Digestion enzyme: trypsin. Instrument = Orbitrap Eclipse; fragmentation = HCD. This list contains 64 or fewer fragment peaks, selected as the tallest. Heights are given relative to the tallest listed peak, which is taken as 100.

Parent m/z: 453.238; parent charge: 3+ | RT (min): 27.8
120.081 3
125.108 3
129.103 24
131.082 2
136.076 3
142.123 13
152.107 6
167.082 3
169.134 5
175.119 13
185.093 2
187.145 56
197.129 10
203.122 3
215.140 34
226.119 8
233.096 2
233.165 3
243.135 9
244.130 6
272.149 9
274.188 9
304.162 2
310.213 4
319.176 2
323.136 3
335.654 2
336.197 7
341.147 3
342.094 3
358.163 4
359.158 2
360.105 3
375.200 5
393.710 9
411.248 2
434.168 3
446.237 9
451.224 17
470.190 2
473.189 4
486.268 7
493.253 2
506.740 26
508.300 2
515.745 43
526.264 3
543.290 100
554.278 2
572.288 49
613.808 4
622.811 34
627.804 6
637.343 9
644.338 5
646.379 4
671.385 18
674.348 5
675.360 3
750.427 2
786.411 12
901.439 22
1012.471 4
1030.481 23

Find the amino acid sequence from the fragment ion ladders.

The precursor sits at m/z 453.238 with charge 3+, so the neutral mass is 1356.692 Da.

y series, reading in from the C-terminus, initial value water plus a proton (19.018):
y1 175.119: +156.101 = R
y2 304.162: +129.043 = E
y3 375.200: +71.038 = A
y4 446.237: +71.037 = A
y5 543.290: +97.053 = P
y6 671.385: +128.095 = K
y7 786.411: +115.026 = D
y8 901.439: +115.028 = D
y9 1030.481: +129.042 = E
From: last y ion; to: whole peptide (MH+); difference: 327.22 = a gap of unknown composition

What the steps support is [327.22 Da]EDDKPAAER; they leave the rest open.

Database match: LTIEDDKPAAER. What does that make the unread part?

327.22 = LTI (calculated 327.216)
Whole peptide: calculated 1356.689 Da, measured 1356.692.

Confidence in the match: 99%
Annotated peaks: 543.29 [y5], 187.15 [a2], 515.75 [y9^2], 622.81 [y11^2], 215.14 [b2], 506.74 [y9-H2O^2], 1030.48 [y9], 901.44 [y8], 671.39 [y6], 451.22 [y8^2], 175.12 [y1], 786.41 [y7], 197.13 [b2-H2O], 243.14 [int(IE)], 393.71 [y7^2], 272.15 [y5^2], 446.24 [y4], 336.20 [y6^2], 244.13 [int(DK)], 375.20 [y3], 613.81 [y11-H2O^2], 473.19 [int(IEDD)], 310.21 [b3-H2O], 358.16 [int(IED)], 1012.47 [y9-H2O], 360.11 [int(EDD)], 342.09 [int(EDD-H2O)], 526.26 [y5-NH3], 359.16 [int(DDK)], 554.28 [b5-H2O], 304.16 [y2]
Probable co-eluting peptide: IQNHLLPEHVR/3 at m/z 452.59, with 274.19 [y2], 411.25 [y3], 493.25 [b4], 637.34 [y5], 750.43 [y6]